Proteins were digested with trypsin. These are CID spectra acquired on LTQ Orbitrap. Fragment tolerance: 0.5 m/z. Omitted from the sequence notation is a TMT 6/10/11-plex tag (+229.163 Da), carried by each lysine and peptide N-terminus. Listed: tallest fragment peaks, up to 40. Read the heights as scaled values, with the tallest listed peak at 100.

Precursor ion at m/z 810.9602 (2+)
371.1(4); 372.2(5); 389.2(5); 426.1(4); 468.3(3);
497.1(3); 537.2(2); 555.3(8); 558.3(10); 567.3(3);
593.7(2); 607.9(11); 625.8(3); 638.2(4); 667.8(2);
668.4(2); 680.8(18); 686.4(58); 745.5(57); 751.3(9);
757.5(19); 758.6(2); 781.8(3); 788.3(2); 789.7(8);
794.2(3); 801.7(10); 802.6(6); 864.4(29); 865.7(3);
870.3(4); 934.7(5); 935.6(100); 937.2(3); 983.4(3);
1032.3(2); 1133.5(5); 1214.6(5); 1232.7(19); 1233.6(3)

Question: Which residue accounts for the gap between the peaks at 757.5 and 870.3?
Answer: Subtraction gives 112.8, which matches the residue mass of leucine or isoleucine (L/I) (113.1).

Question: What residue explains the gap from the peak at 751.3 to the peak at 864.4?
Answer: Gap of 113.1 observed, consistent with residue mass 113.1 for leucine or isoleucine (L/I).

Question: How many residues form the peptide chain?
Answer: Peptide length = 13 residues.

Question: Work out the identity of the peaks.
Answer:
- 389.2: y3
- 686.4: y6
- 757.5: y7
- 870.3: y8
- 983.4: y9
- 667.8: y12++
- 638.2: b4
- 751.3: b5
- 864.4: b6
- 935.6: b7
- 1133.5: b9
- 1232.7: b10
- 680.8: b11++
- 745.5: b12++
- 371.1: y3-H2O
- 372.2: y3-NH3
- 558.3: b9-H2O++
- 1214.6: b10-H2O
- 607.9: b10-H2O++
- 801.7: p-H2O++
- 758.6: y7 M+1
- 1233.6: b10 M+1

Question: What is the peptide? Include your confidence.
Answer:
* GHVDILAPTVQEL, high

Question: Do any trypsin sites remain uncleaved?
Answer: Zero.